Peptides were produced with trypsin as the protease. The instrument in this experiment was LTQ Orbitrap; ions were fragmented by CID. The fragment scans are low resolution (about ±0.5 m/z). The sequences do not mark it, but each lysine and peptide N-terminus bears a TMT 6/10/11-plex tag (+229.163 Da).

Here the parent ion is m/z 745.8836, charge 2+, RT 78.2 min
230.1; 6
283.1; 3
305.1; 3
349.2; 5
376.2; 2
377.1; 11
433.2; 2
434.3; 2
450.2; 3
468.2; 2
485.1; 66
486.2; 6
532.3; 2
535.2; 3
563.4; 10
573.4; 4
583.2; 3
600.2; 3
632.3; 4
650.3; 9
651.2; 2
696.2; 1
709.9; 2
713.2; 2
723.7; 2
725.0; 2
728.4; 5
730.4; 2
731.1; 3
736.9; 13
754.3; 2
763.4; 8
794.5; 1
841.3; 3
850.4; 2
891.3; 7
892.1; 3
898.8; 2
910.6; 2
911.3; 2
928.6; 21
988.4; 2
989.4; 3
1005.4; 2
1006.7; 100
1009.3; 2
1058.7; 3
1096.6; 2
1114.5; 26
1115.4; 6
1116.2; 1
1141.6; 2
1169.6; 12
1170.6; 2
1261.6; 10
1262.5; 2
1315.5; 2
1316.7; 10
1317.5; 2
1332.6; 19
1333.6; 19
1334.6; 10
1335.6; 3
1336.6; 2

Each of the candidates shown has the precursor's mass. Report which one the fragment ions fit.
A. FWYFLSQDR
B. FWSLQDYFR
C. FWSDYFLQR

Candidate B: FWSLQDYFR. Matching b and y ions: 5 for A, 14 for B and 7 for C.

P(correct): 99%
Marked peaks: 305.1 y2-NH3 | 349.2 a1 | 377.1 b1 | 485.1 y3 | 486.2 y3 13C | 535.2 a2 | 563.4 b2 | 583.2 y4-NH3 | 600.2 y4 | 632.3 b3-H2O | 650.3 b3 | 651.2 b3 13C | 728.4 y5 | 736.9 precursor-H2O²⁺ | 763.4 b4 | 841.3 y6 | 891.3 b5 | 928.6 y7 | 989.4 b6-NH3 | 1006.7 b6 | 1114.5 y8 | 1115.4 y8 13C | 1169.6 b7 | 1170.6 b7 13C | 1316.7 b8 | 1317.5 b8 13C